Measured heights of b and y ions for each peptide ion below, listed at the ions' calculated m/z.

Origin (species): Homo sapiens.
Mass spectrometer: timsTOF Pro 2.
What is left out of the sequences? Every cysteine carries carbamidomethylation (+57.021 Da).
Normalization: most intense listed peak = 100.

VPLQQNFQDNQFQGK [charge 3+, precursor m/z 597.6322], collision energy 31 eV
332.193 [27] "y3"
438.271 [19] "b4"
479.261 [29] "y4"
566.330 [34] "b5"
607.320 [28] "y5"
677.313 [39] "y11++"
680.373 [100] "b6"
721.363 [29] "y6"
827.441 [54] "b7"
836.390 [29] "y7"
846.410 [42] "y14++"
964.448 [36] "y8"
1111.517 [10] "y9"
1225.560 [22] "y10"

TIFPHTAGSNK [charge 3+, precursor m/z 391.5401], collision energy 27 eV
357.680 [62] "y7++"
405.209 [96] "y4"
476.246 [85] "y5"
479.741 [100] "y9++"
577.294 [81] "y6"
714.353 [60] "y7"
811.406 [51] "y8"

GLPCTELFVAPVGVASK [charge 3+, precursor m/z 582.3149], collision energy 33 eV
234.145 [39] "y2"
305.182 [37] "y3"
329.200 [60] "y7++"
364.719 [76] "y8++"
404.250 [48] "y4"
461.272 [60] "y5"
560.340 [33] "y6"
657.393 [100] "y7"
658.286 [35] "b6"
659.374 [20] "y13++"
728.430 [90] "y8"
771.371 [38] "b7"
827.499 [27] "y9"
918.439 [50] "b8"
974.567 [31] "y10"
1087.651 [33] "y11"
1088.545 [16] "b10"
1216.694 [10] "y12"
1317.741 [15] "y13"

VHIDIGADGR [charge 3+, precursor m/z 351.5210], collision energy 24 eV
232.140 [40] "y2"
237.135 [47] "b2"
347.167 [38] "y3"
350.219 [34] "b3"
418.204 [64] "y4"
465.246 [100] "b4"
475.226 [78] "y5"
578.330 [47] "b5"
588.310 [51] "y6"
635.351 [30] "b6"
703.337 [27] "y7"
816.421 [31] "y8"

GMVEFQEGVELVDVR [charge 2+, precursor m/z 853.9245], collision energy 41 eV
274.187 [47] "y2"
288.138 [47] "b3"
389.214 [100] "y3"
417.180 [64] "b4"
488.283 [65] "y4"
564.249 [27] "b5"
601.367 [43] "y5"
692.307 [43] "b6"
730.409 [54] "y6"
821.350 [64] "b7"
829.478 [61] "y7"
878.371 [46] "b8"
886.499 [38] "y8"
977.440 [36] "b9"
1015.542 [57] "y9"
1106.482 [57] "b10"
1143.600 [67] "y10"
1290.669 [41] "y11"

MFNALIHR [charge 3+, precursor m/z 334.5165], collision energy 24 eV
312.178 [76] "y2"
393.159 [34] "b3"
425.262 [99] "y3"
538.346 [75] "y4"
609.383 [100] "y5"
723.426 [70] "y6"
827.423 [53] "b7"